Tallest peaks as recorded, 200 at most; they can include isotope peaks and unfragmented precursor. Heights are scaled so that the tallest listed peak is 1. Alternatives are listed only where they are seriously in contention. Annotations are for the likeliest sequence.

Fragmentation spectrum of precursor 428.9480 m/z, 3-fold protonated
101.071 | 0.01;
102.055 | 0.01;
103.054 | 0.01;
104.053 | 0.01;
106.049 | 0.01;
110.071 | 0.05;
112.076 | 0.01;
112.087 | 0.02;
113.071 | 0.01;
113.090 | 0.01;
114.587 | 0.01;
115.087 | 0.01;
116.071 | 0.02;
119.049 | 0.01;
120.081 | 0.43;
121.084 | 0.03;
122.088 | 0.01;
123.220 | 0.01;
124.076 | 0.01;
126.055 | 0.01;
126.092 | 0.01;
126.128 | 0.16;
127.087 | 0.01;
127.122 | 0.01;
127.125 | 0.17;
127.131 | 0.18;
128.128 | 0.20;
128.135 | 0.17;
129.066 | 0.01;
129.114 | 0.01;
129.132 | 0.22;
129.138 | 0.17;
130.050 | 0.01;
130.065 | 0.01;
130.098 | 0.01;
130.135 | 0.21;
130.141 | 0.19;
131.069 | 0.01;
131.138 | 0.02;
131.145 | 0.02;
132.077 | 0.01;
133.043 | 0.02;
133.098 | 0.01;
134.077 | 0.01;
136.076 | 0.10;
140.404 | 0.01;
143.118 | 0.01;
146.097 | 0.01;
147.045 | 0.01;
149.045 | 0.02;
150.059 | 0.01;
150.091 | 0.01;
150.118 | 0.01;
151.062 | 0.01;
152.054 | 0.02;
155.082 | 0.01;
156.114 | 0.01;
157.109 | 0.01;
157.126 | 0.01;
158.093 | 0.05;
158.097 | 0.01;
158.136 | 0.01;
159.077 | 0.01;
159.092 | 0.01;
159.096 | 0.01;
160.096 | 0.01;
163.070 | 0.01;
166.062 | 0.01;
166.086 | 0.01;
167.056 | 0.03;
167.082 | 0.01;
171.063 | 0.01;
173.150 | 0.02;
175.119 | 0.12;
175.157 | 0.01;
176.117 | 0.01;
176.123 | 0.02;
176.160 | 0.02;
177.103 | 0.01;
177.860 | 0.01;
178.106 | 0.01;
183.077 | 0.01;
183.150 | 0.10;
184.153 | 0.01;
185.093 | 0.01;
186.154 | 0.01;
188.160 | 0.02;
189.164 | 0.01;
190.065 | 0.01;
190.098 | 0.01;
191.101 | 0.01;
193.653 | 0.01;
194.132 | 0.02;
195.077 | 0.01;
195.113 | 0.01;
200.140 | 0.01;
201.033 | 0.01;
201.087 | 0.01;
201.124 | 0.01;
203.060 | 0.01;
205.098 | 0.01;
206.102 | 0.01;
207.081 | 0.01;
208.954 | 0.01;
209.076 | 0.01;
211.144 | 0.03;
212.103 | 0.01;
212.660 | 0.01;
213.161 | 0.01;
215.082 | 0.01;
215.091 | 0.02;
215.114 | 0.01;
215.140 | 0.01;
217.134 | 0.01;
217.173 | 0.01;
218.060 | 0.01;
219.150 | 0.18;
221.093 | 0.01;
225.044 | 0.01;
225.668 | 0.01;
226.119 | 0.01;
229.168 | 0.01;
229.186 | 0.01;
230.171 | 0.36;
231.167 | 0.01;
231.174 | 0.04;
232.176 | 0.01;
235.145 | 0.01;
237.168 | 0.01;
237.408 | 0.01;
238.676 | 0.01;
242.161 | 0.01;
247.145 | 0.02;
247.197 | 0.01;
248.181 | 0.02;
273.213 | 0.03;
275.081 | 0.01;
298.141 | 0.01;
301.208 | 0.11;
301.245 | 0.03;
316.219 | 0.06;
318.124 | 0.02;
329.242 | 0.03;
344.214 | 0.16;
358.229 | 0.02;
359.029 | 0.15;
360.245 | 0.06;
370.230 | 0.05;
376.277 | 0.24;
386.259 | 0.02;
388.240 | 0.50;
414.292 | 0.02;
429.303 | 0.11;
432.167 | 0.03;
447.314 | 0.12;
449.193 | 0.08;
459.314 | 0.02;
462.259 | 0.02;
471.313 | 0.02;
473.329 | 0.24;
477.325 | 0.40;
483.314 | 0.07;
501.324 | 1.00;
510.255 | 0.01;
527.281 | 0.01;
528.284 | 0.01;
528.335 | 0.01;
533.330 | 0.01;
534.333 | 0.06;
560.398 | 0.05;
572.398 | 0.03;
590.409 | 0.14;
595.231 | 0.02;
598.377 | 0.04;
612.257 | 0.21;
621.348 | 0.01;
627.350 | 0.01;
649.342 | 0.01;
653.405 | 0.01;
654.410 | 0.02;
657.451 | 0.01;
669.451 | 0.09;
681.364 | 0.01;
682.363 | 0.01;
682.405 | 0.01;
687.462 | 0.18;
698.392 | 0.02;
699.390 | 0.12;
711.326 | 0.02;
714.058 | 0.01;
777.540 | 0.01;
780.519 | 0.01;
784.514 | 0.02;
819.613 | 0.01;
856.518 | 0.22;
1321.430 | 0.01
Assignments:
ion	m/z
b_3	501.324
b_2	388.240
y_2	477.325
cleaved tag	230.171
a_3	473.329
y_1	376.277
reporter ion	129.132
reporter ion	130.135
reporter ion	128.128
reporter ion	130.141
y_4	687.462
reporter ion	127.131
reporter ion	129.138
reporter ion	127.125
reporter ion	128.135
reporter ion	126.128
y_3	590.409
b_1	301.208
LP-CO internal	183.150
y_4-H2O	669.451
b_3-H2O	483.314
a_2	360.245
b_2-H2O	370.230
b_4	598.377
cleaved tag M+1	231.174
LP internal	211.144
a_1	273.213
y_3-H2O	572.398
y_5	784.514
reporter ion	131.145
reporter ion	131.138
y_2-H2O	459.314
PP internal	195.113
LT internal	215.140
SL internal	201.124
LP-CO internal M+1	184.153
cleaved tag M+2	232.176
reporter ion	127.122
Candidate: (+229.16)-ASLPPLTK(+229.16) (almost certain)
Mods: a TMT 6/10/11-plex tag on the N-terminus and a TMT 6/10/11-plex tag on K8 | Mass error: +0.2 ppm | Matched intensity: 61% | Protein: Polyhomeotic-like protein 2 (PHC2, Q8IXK0) | Residues: 703-710 | Precursor neutral mass: 1283.822 Da | Order not shown by the fragments: none

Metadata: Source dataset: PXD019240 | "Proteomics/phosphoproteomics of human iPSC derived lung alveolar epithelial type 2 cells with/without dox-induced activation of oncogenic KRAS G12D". Sample from Homo sapiens. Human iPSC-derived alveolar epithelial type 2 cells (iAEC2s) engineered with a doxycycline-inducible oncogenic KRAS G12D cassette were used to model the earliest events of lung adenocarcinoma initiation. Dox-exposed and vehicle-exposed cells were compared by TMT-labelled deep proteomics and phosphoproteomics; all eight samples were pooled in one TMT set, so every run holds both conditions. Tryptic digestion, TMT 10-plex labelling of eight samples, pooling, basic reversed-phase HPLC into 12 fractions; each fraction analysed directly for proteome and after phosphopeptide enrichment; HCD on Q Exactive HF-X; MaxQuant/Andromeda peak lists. Sample details: strain: iPSC line with NKX2-1 GFP and SFTPC tdTomato reporters; material: iPSC-derived alveolar epithelial type 2 cells; genotype: doxycycline-inducible KRAS G12D in AAVS1; extract: whole proteome; tmt mix: doxycycline vs vehicle. Protein cleavage by trypsin. Measured on Q Exactive HF-X. Where isotope peaks gave a fragment's charge, it was converted to its singly charged m/z.